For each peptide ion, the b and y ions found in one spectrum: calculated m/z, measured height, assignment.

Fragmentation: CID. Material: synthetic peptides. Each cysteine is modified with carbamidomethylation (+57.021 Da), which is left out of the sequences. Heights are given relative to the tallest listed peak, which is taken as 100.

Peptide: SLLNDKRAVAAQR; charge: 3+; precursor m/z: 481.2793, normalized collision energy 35
201.123 9 [b2+]
314.207 2 [b3+]
374.215 3 [y3+]
386.233 2 [y7++]
414.240 19 [b7++]
445.252 12 [y4+]
450.280 2 [y8++]
499.293 8 [b9++]
507.794 30 [y9++]
534.812 2 [b10++]
544.320 2 [y5+]
564.815 27 [y10++]
615.357 2 [y6+]
621.357 100 [y11++]

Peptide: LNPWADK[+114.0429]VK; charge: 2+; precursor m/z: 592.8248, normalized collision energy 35
228.134 5 [b2+]
470.238 3 [b7++]
479.261 100 [y7++]
488.319 3 [y3+]
511.266 1 [b4+]
519.772 1 [b8++]
536.283 5 [y8++]
582.303 1 [b5+]
603.346 3 [y4+]
674.383 4 [y5+]
697.330 1 [b6+]
860.462 1 [y6+]
957.515 21 [y7+]
1038.537 2 [b8+]

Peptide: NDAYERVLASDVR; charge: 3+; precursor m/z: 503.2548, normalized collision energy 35
230.077 14 [b2+]
274.187 24 [y2+]
301.114 12 [b3+]
330.687 4 [y6++]
375.164 2 [b6++]
389.214 3 [y3+]
424.698 8 [b7++]
458.272 4 [y8++]
464.178 7 [b4+]
476.246 14 [y4+]
481.241 22 [b8++]
516.759 7 [b9++]
522.793 18 [y9++]
547.283 36 [y5+]
560.275 3 [b10++]
604.325 42 [y10++]
617.789 7 [b11++]
639.844 100 [y11++]
660.367 8 [y6+]
697.357 6 [y12++]
749.321 2 [b6+]
848.390 6 [b7+]
961.474 2 [b8+]

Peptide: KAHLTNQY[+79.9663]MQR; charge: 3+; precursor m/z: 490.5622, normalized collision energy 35
175.119 22 [y1+]
200.139 5 [b2+]
217.613 5 [y3++]
225.645 1 [b4++]
276.169 5 [b5++]
303.178 23 [y2+]
333.190 25 [b6++]
337.198 20 [b3+]
339.127 2 [y4++]
397.219 35 [b7++]
403.157 30 [y5++]
434.218 70 [y3+]
450.282 29 [b4+]
460.178 64 [y6++]
510.702 57 [y7++]
518.734 40 [b8++]
551.330 20 [b5+]
567.244 36 [y8++]
584.254 13 [b9++]
635.774 18 [y9++]
648.284 22 [b10++]
665.373 19 [b6+]
671.292 15 [y10++]
677.248 100 [y4+]
793.432 3 [b7+]
805.306 18 [y5+]
919.349 6 [y6+]
1020.397 2 [y7+]
1036.461 1 [b8+]
1167.502 1 [b9+]

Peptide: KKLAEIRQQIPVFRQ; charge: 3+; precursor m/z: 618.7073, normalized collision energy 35
257.197 3 [b2+]
323.687 2 [y5++]
370.281 2 [b3+]
420.277 2 [b7++]
441.318 2 [b4+]
450.246 2 [y3+]
484.306 2 [b8++]
548.335 5 [b9++]
549.314 4 [y4+]
570.361 30 [b5+]
586.338 5 [y9++]
604.877 8 [b10++]
642.880 23 [y10++]
646.367 32 [y5+]
653.404 1 [b11++]
683.445 2 [b6+]
702.938 2 [b12++]
707.402 7 [y11++]
742.920 27 [y12++]
759.451 5 [y6+]
776.472 4 [b13++]
799.462 93 [y13++]
839.546 2 [b7+]
854.523 14 [b14++]
863.510 100 [y14++]
1015.568 1 [y8+]

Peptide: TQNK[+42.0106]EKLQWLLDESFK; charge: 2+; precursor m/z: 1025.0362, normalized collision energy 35
294.181 2 [y2+]
344.156 2 [b3+]
381.213 28 [y3+]
506.775 2 [b8++]
510.256 61 [y4+]
514.262 16 [b4+]
583.298 2 [y9++]
599.814 4 [b9++]
625.283 64 [y5+]
639.840 1 [y10++]
643.305 26 [b5+]
656.356 7 [b10++]
703.888 3 [y11++]
712.898 6 [b11++]
738.367 73 [y6+]
768.409 3 [y12++]
770.412 10 [b12++]
771.400 15 [b6+]
834.933 6 [b13++]
851.451 82 [y7+]
853.462 16 [y13++]
878.449 9 [b14++]
884.484 60 [b7+]
910.483 87 [y14++]
951.983 17 [b15++]
974.512 10 [y15++]
1012.542 58 [b8+]
1037.530 89 [y8+]
1165.589 61 [y9+]
1198.621 44 [b9+]
1278.673 100 [y10+]
1311.706 48 [b10+]
1406.768 73 [y11+]
1424.790 44 [b11+]
1535.810 46 [y12+]
1539.817 79 [b12+]
1668.859 17 [b13+]
1705.916 12 [y13+]
1755.891 12 [b14+]
1819.959 8 [y14+]
1902.960 2 [b15+]

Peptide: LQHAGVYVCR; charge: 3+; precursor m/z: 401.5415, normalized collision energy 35
175.119 4 [y1+]
217.613 14 [y3++]
242.150 2 [b2+]
254.137 2 [b5++]
299.144 94 [y4++]
303.672 14 [b6++]
335.150 63 [y2+]
348.679 9 [y5++]
377.189 3 [y6++]
379.209 5 [b3+]
385.203 23 [b7++]
412.708 3 [y7++]
434.218 100 [y3+]
434.737 19 [b8++]
450.246 2 [b4+]
481.237 12 [y8++]
507.267 11 [b5+]
545.267 9 [y9++]
597.281 65 [y4+]
606.336 54 [b6+]
696.350 2 [y5+]
769.399 14 [b7+]

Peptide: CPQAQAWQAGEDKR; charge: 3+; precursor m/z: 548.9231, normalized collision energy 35
175.119 9 [y1+]
258.091 13 [b2+]
302.656 6 [y5++]
303.214 72 [y2+]
338.175 15 [y6++]
386.149 15 [b3+]
402.204 9 [y7++]
418.241 6 [y3+]
457.186 50 [b4+]
495.244 100 [y8++]
530.762 81 [y9++]
585.245 22 [b5+]
594.791 52 [y10++]
604.305 35 [y5+]
630.310 87 [y11++]
656.282 46 [b6+]
675.342 57 [y6+]
694.339 87 [y12++]
735.825 4 [b13++]
742.866 30 [y13++]
803.401 17 [y7+]
842.361 17 [b7+]
970.420 15 [b8+]
1041.457 6 [b9+]

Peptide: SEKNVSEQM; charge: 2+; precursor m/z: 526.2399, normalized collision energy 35
150.058 1 [y1+]
217.082 8 [b2+]
278.117 16 [y2+]
345.177 8 [b3+]
387.685 4 [b7++]
407.159 5 [y3+]
418.203 1 [y7++]
451.714 30 [b8++]
459.220 5 [b4+]
482.724 3 [y8++]
494.192 100 [y4+]
558.288 41 [b5+]
593.260 2 [y5+]
645.320 10 [b6+]
707.303 6 [y6+]
774.363 26 [b7+]
835.398 14 [y7+]
902.421 18 [b8+]

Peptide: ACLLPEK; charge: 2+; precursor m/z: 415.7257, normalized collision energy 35
147.113 2 [y1+]
232.075 37 [b2+]
345.159 21 [b3+]
373.208 32 [y3+]
380.207 16 [y6++]
458.243 13 [b4+]
486.292 27 [y4+]
599.376 100 [y5+]
684.339 4 [b6+]
759.407 1 [y6+]

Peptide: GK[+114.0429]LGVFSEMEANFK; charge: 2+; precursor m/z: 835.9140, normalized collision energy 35
294.181 5 [y2+]
300.167 13 [b2+]
408.224 8 [y3+]
413.251 25 [b3+]
470.272 7 [b4+]
478.213 2 [y8++]
479.261 12 [y4+]
532.266 1 [b9++]
551.747 13 [y9++]
569.341 46 [b5+]
601.282 3 [y10++]
608.304 10 [y5+]
629.792 3 [y11++]
632.306 5 [b11++]
686.334 5 [y12++]
689.327 5 [b12++]
716.409 34 [b6+]
739.344 17 [y6+]
762.861 8 [b13++]
803.441 13 [b7+]
807.403 16 [y13++]
868.387 11 [y7+]
932.484 9 [b8+]
955.419 48 [y8+]
1063.524 7 [b9+]
1102.487 100 [y9+]
1192.567 11 [b10+]
1201.556 15 [y10+]
1258.577 76 [y11+]
1263.604 9 [b11+]
1371.661 56 [y12+]
1377.647 6 [b12+]
1524.715 5 [b13+]

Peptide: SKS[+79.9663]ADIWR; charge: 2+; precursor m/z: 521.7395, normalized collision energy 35
175.119 20 [y1+]
216.134 77 [b2+]
285.102 29 [b5++]
295.158 2 [y4++]
330.677 7 [y5++]
341.644 3 [b6++]
361.198 54 [y2+]
383.133 11 [b3+]
414.176 4 [y6++]
434.684 7 [b7++]
454.170 6 [b4+]
474.282 100 [y3+]
478.223 30 [y7++]
569.197 31 [b5+]
589.309 32 [y4+]
660.346 83 [y5+]
682.281 14 [b6+]
827.345 89 [y6+]
868.360 12 [b7+]

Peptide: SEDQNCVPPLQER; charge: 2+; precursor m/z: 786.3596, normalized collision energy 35
304.162 1 [y2+]
432.220 7 [y3+]
574.210 2 [b5+]
642.357 3 [y5+]
678.322 3 [y11++]
734.241 2 [b6+]
739.410 100 [y6+]
742.844 1 [y12++]
833.309 26 [b7+]
838.478 5 [y7+]
930.362 1 [b8+]
998.509 3 [y8+]
1112.552 2 [y9+]
1140.499 6 [b10+]
1268.558 2 [b11+]
1397.600 1 [b12+]